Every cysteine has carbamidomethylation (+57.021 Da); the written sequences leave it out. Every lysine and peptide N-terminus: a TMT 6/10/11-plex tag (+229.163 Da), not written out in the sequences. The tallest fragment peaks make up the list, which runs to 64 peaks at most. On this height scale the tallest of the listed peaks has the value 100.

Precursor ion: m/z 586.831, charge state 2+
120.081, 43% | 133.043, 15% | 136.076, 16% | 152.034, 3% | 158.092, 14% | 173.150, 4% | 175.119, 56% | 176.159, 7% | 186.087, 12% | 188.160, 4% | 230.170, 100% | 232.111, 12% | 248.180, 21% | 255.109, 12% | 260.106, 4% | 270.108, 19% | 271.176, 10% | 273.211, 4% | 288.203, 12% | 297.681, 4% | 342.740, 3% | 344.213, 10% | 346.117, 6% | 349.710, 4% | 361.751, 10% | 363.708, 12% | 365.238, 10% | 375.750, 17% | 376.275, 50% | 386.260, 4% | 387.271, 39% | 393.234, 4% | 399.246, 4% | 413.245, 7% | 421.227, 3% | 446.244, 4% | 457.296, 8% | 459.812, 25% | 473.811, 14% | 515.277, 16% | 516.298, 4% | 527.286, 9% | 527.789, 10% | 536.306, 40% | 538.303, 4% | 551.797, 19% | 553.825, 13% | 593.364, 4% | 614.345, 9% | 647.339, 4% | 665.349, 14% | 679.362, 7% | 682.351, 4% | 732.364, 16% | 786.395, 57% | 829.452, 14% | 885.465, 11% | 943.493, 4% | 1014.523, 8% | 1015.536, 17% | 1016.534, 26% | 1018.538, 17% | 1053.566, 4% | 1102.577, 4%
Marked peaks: y1+ at 175.119, y2+ at 288.203, y3+ at 387.271, y9+ at 829.452, b1+ at 344.213, b4+ at 515.277, b5+ at 614.345, b7+ at 786.395, b8+ at 885.465, y1-NH3+ at 158.092, y2-NH3+ at 271.176, whole tag at 230.170
Rank 1: NGGGVGDVLR 0.99
Modifications: only the fixed ones
Chemical formula: C46[13C]4H86N15[15N]O16
Explained intensity: 37%
From protein: Inositol 1,4,5-trisphosphate-gated calcium channel ITPR2 (ITPR2, Q14571)
Position in protein: 2496-2505

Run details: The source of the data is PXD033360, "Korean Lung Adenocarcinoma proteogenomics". Species sampled: Homo sapiens. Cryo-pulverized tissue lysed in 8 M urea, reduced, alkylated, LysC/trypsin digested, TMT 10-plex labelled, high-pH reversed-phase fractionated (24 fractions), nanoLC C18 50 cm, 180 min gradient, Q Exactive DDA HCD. Recorded for this sample: material: lung tissue; clinical group: never-smoker lung adenocarcinoma without EGFR or ALK alteration; extract: tryptic peptides, high-pH reversed-phase fraction, global proteome; fraction: 6. Digestion of the proteins employed trypsin. Instrument: Q Exactive; fragmentation: HCD.